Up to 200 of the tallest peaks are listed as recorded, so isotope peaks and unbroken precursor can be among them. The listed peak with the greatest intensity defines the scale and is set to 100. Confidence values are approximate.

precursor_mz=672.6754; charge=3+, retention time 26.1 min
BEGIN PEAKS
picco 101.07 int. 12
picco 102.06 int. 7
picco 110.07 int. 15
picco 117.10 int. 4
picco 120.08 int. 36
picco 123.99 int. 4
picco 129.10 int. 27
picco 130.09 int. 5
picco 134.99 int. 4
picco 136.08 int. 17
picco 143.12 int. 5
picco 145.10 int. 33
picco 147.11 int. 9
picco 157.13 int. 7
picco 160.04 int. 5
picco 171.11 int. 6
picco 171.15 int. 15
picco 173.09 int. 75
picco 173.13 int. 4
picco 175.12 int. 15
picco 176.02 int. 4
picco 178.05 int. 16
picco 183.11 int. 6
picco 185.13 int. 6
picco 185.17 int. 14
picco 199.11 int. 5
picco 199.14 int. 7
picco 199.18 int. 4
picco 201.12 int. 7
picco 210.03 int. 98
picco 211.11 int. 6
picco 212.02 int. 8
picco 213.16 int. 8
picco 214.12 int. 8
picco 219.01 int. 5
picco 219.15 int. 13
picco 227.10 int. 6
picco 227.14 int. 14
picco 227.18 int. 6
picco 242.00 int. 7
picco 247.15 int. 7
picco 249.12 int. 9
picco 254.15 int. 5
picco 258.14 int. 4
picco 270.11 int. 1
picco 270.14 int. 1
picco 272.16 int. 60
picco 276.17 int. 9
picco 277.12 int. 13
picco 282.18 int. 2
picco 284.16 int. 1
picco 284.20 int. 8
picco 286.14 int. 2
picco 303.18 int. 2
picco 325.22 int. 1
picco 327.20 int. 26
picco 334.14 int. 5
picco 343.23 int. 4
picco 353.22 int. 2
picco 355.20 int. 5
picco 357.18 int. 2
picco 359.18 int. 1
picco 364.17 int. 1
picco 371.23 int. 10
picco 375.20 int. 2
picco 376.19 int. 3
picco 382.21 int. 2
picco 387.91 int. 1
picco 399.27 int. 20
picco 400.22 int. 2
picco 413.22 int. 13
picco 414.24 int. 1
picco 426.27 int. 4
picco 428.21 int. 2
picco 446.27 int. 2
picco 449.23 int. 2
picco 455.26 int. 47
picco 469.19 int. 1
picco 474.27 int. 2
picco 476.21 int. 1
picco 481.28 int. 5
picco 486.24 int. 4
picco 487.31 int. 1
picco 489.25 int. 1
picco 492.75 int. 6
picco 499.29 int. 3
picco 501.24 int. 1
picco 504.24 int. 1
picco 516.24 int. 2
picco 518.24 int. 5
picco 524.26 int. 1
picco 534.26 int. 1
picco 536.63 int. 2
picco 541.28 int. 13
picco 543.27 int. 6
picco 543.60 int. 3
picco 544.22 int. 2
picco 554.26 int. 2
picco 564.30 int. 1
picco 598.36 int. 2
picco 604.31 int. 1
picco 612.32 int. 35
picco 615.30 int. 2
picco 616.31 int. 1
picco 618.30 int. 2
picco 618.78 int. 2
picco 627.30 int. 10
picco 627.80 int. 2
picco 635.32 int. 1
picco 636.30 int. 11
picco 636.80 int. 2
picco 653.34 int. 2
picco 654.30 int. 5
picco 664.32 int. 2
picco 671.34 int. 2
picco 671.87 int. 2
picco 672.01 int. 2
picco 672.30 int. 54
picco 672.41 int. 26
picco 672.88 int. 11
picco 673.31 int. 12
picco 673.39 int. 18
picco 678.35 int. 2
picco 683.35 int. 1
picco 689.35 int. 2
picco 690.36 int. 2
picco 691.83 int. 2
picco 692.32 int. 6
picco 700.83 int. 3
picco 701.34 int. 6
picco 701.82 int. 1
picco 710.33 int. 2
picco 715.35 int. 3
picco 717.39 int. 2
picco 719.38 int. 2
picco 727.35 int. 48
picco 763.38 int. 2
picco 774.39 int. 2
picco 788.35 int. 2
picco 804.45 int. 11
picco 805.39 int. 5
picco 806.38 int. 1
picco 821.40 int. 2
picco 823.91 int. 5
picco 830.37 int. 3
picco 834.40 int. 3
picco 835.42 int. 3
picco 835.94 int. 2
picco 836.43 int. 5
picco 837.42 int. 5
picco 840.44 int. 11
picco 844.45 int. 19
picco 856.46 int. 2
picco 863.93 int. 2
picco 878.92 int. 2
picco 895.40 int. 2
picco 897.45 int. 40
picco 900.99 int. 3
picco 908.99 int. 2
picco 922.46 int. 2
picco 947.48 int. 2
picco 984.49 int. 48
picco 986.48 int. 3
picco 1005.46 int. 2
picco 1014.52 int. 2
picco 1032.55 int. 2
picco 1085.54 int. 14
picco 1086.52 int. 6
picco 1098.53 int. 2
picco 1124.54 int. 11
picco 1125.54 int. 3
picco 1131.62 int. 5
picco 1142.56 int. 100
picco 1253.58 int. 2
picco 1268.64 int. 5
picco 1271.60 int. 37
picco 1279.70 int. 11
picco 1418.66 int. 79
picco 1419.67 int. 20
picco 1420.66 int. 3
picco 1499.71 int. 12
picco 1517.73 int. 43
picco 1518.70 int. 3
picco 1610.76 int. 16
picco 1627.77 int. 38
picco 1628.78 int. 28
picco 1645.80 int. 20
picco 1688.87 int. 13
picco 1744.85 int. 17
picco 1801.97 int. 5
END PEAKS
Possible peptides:
#1 TAVVQVFEGTSGIDAQHTR (secure, 99%)
Molecular formula: C86H138N26O30; Calculated mass: 2015.0072 Da; Mass error: -1.4 ppm; From protein: Vacuolar proton pump subunit B (ACA1_022710, L8H9V1); Protein's organism: Acanthamoeba castellanii; Order not shown by the fragments: T1-A2
Annotated peaks: [(175.12, "y1+"), (276.17, "y2+"), (413.22, "y3+"), (541.28, "y4+"), (612.32, "y5+"), (727.35, "y6+"), (840.44, "y7+"), (897.45, "y8+"), (449.23, "y8++"), (984.49, "y9+"), (492.75, "y9++"), (1085.54, "y10+"), (543.27, "y10++"), (1142.56, "y11+"), (1271.60, "y12+"), (636.30, "y12++"), (1418.66, "y13+"), (1517.73, "y14+"), (1645.80, "y15+"), (1744.85, "y16+"), (922.46, "y17++"), (173.09, "b2+"), (272.16, "b3+"), (371.23, "b4+"), (499.29, "b5+"), (598.36, "b6+"), (524.26, "y4-NH3+"), (534.26, "y10-H2O++"), (1124.54, "y11-H2O+"), (1253.58, "y12-H2O+"), (627.30, "y12-H2O++"), (700.83, "y13-H2O++"), (1499.71, "y14-H2O+"), (1627.77, "y15-H2O+"), (863.93, "y16-H2O++"), (254.15, "b3-H2O+"), (353.22, "b4-H2O+"), (481.28, "b5-H2O+"), (856.46, "b8-H2O+"), (1014.52, "b10-H2O+"), (145.10, "a2+"), (343.23, "a4+"), (143.12, "AV-CO internal"), (171.11, "AV internal"), (171.15, "VV-CO internal"), (199.14, "VV internal"), (249.12, "FE-CO internal"), (258.14, "SGI internal"), (277.12, "FE internal"), (286.14, "GID internal"), (327.20, "VVQ internal"), (334.14, "FEG internal"), (357.18, "GIDA internal"), (376.19, "VFE internal"), (426.27, "VVQV internal"), (428.21, "IDAQ internal"), (474.27, "VQVF internal"), (101.07, "imm(Q)"), (102.06, "imm(E)"), (110.07, "imm(H)"), (120.08, "imm(F)"), (627.80, "y12-H2O++ M+1"), (636.80, "y12++ M+1"), (1125.54, "y11-H2O+ M+1"), (1419.67, "y13+ M+1"), (1628.78, "y15-H2O+ M+1")]

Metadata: organism=Acanthamoeba castellanii str. Neff. Experimental condition: strain: Neff; material: purified mature cyst walls. Digestion: trypsin.